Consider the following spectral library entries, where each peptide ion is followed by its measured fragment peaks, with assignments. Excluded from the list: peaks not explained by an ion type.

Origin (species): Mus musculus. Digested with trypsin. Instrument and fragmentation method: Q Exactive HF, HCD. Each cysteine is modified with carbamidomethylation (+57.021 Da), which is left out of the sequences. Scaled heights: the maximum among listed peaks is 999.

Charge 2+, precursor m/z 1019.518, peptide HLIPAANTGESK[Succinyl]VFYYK
110.072 326 immonium H
120.081 63 immonium F
129.102 75 y1-H2O
130.086 29 y1-NH3
136.076 89 immonium Y
147.113 86 y1
223.155 355 a2
240.135 29 internal PAA
251.150 999 b2
310.177 105 y2
311.139 23 internal FY
346.224 974 b3-H2O
364.234 537 b3
455.224 27 internal PAANT
473.238 60 y3
620.304 90 y4
719.371 33 y5
894.440 20 y15++
1034.500 22 y7
1091.551 21 b11
1220.573 28 y9
1319.642 20 b12
1321.630 29 y10
1506.716 21 y12
1674.794 131 y14
P(correct): 0.99